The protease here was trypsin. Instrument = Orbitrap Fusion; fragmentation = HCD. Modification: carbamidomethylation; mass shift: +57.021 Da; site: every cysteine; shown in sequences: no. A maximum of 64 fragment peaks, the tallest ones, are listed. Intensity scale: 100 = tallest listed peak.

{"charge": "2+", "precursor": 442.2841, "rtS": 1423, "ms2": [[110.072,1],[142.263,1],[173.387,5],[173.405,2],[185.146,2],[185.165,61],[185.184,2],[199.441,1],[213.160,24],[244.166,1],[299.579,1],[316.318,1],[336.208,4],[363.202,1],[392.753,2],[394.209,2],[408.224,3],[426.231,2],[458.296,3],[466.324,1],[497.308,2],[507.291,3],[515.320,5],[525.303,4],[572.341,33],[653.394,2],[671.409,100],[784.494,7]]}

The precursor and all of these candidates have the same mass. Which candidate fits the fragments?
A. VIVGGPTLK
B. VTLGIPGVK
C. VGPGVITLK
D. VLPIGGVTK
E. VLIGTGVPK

Choice A, VIVGGPTLK.

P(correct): 99%
Assignments: 671.41 -> y(7), 185.17 -> a(2), 572.34 -> y(6), 213.16 -> b(2), 784.49 -> y(8), 515.32 -> y(5), 336.21 -> y(7) 2+, 458.30 -> y(4), 653.39 -> y(7)-H2O, 497.31 -> y(5)-H2O, 392.75 -> y(8) 2+